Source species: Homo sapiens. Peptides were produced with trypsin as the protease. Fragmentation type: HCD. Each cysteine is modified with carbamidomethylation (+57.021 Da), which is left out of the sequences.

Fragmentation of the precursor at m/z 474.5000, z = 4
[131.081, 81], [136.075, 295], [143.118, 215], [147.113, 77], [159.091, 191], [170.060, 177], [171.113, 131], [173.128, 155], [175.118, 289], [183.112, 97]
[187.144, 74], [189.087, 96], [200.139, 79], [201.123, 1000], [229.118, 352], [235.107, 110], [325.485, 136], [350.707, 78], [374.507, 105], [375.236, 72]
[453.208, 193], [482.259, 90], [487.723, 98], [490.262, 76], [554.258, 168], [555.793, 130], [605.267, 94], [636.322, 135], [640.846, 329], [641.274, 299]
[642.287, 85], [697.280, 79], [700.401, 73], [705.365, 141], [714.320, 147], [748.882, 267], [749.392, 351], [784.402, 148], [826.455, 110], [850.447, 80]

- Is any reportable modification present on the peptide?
  The answer is no.

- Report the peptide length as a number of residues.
  17 residues long.

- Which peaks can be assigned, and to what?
  175.118 = y(1) +R; 826.455 = y(7); 482.259 = y(8)++ +H; 555.793 = y(9)++ +F; 640.846 = y(11)++ +GL; 705.365 = y(12)++ +E; 748.882 = y(13)++ +S; 784.402 = y(14)++ +A; 229.118 = b(2) +DL; 201.123 = a(2); 143.118 = internal VA-CO; 171.113 = internal VA

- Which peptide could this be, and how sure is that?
  DLVASEGLFHSHKGLER 0.99